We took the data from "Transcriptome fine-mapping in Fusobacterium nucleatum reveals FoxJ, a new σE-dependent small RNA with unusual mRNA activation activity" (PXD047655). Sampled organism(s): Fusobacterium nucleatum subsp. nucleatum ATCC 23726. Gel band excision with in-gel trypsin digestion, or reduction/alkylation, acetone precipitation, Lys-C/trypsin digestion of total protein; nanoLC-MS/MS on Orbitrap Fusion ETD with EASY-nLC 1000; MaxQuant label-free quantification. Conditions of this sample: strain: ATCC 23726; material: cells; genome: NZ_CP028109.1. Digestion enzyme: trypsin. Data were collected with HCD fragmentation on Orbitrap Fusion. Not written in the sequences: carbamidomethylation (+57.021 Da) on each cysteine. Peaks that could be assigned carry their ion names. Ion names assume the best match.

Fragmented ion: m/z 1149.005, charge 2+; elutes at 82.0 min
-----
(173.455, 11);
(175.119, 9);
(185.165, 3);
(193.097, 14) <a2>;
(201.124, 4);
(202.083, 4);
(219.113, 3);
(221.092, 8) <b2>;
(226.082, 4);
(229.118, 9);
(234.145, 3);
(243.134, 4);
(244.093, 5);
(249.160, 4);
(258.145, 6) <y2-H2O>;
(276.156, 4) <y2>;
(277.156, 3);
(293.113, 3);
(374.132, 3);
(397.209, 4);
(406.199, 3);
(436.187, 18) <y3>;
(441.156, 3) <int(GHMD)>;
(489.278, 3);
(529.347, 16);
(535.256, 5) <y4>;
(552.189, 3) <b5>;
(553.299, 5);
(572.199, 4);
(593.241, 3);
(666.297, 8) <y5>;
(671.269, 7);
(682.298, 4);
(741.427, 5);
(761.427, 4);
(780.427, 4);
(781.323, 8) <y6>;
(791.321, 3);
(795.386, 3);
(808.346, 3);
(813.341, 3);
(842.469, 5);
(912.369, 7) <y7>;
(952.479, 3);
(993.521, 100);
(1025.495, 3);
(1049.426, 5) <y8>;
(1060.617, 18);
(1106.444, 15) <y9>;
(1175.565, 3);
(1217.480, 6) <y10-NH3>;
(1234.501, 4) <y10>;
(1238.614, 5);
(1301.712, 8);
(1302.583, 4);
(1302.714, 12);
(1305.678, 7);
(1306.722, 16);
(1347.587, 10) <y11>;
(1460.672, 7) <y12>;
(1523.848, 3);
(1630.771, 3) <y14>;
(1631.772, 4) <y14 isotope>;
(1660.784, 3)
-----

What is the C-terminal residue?
Residue: lysine (K).

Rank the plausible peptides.
GYEDSDGIILQGHMDMVCEK
Chance of being right: 0.85
Alternatives: GYENSDGIILQGHMDMVCEK at M+1, 0.05

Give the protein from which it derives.
Cytosol non-specific dipeptidase (FN1277, Q8RE49), residues 65 to 84.

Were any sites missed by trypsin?
Missed sites: 0.

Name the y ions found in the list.
y2, y3, y4, y5, y6, y7, y8, y9, y10, y11, y12 and y14.